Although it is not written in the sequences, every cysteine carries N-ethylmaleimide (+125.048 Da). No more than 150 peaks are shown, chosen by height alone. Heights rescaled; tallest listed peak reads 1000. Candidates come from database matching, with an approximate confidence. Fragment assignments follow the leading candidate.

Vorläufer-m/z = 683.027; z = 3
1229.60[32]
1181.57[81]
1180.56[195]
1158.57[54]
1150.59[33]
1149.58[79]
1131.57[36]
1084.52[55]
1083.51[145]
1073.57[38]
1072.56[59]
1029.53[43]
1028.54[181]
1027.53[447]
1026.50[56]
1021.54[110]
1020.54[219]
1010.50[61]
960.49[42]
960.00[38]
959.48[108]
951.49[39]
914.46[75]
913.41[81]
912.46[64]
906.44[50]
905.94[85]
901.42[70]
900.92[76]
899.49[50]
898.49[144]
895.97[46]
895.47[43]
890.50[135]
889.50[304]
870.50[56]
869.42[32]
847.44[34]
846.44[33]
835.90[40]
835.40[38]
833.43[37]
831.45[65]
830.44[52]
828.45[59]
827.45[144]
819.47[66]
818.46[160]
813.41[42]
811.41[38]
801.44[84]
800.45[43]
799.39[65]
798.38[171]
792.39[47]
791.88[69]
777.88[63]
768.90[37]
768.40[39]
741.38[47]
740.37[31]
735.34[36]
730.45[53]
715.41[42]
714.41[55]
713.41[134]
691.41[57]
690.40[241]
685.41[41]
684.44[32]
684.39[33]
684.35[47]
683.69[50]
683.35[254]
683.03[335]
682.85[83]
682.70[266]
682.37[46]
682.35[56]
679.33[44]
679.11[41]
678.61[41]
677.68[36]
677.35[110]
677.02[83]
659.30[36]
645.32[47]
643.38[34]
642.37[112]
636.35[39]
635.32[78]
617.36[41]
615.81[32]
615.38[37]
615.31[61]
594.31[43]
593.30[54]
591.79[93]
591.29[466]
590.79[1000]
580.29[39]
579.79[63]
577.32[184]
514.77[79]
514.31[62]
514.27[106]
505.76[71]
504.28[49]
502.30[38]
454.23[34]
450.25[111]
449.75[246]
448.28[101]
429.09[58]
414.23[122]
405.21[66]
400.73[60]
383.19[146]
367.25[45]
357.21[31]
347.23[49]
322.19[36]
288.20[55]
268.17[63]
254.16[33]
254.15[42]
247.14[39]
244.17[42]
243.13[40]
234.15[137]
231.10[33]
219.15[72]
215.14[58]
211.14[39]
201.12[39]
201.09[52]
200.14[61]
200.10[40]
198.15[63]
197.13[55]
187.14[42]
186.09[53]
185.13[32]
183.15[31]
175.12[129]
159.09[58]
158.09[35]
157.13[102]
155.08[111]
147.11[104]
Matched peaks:
147.11: y1
158.09: internal AN-28
175.12: b3-18^2
183.15: internal PL-28
186.09: internal AN
187.14: internal TI-28
197.13: internal TI-18
200.10: internal QA
201.09: internal AE
201.12: internal IS
211.14: internal PL
215.14: internal TI
231.10: internal ET
234.15: y2
243.13: internal LE
254.16: b2
347.23: y3
357.21: b6^2
367.25: b3
400.73: y7-18^2
414.23: b7^2
448.28: y4
449.75: b8^2
450.25: b8^2 M+1
505.76: b9-17^2
514.27: b9^2
514.31: b4
514.77: b9^2 M+1
577.32: y5
579.79: b10^2
580.29: b10^2 M+1
615.31: b11^2
615.81: b11^2 M+1
642.37: b5
643.38: b5 M+1
677.02: parent-18^3
677.35: parent-17^3
677.68: parent-17^3 M+1
679.33: b12^2
683.03: parent^3
685.41: a6
690.40: y6
691.41: y6 M+1
713.41: b6
714.41: b6 M+1
715.41: b6 M+2
800.45: y7-18
801.44: y7-17
818.46: y7
819.47: y7 M+1
827.45: b7
828.45: b7 M+1
870.50: a8
889.50: y8
890.50: y8 M+1
898.49: b8
899.49: b8 M+1
1010.50: b9-17
1020.54: y9
1021.54: y9 M+1
1027.53: b9
1028.54: b9 M+1
1029.53: b9 M+2
1131.57: y10-18
1149.58: y10
1150.59: y10 M+1
1158.57: b10
1229.60: b11
Call: RPLFQANAEMAQLETISK [0.99]
Calculated mass: 2046.0568 Da
Cleavages seen: 16 of 17
Order taken from the database: R1-P2

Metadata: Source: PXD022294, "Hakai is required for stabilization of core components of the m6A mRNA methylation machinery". Sample from Drosophila melanogaster. The sample: strain: S2R+; material: cells; genotype: control knockdown (lacZ dsRNA). Digest: trypsin. Run on Q Exactive Plus, fragmented with HCD.